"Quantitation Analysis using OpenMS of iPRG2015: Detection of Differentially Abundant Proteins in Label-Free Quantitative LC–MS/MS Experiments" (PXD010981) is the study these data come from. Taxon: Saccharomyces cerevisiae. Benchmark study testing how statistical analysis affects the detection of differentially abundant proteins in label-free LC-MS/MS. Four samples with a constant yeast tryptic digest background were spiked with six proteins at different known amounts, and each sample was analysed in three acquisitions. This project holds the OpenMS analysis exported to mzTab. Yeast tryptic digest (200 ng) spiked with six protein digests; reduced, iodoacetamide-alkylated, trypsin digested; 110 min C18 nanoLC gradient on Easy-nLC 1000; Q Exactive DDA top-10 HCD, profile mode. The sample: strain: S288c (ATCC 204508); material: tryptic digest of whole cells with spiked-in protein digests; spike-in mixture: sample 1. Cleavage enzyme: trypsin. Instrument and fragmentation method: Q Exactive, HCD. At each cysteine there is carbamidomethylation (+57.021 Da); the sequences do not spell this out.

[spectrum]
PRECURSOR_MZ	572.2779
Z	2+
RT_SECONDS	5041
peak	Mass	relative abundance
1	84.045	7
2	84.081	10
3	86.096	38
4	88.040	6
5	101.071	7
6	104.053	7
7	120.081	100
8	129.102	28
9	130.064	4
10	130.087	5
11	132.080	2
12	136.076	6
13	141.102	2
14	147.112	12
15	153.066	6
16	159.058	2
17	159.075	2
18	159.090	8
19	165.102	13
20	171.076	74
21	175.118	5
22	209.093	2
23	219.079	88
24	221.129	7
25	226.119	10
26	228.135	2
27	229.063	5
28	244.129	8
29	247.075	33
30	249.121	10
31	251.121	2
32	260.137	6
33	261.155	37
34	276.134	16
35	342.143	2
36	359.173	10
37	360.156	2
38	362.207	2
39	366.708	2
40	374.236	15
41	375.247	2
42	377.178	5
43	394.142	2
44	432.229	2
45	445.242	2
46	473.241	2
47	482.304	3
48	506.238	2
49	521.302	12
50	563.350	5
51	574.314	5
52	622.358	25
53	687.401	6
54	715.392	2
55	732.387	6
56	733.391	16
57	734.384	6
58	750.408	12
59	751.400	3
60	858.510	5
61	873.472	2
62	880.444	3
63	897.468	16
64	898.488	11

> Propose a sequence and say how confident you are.
DMFQTFLNK (near certain)

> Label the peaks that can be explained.
Q-NH3 immonium 84.045; K-NH3 immonium 84.081; L/I immonium 86.096; a1 88.040; Q immonium 101.071; M immonium 104.053; F immonium 120.081; y1-H2O 129.102; y1-NH3 130.087; y1 147.112; a2 219.079; int. TF-CO 221.129; int. LN 228.135; b2-H2O 229.063; y2-NH3 244.129; b2 247.075; int. TF 249.121; y2 261.155; int. FQ 276.134; int. FQT-H2O 359.173; int. TFL 362.207; y6-H2O++ 366.708; y3 374.236; int. FQT 377.178; b3 394.142; y4 521.302; y5 622.358; y6-NH3 733.391; y6 750.408; y7-NH3 880.444; y7 897.468

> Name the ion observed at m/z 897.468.
Peak m/z 897.468 -> y7: the last 7 residues (FQTFLNK), charge 1+.

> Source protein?
Glucan 1,3-beta-glucosidase 2 (EXG2, P52911), residues 232 to 240.

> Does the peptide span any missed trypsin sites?
Missed sites: 0.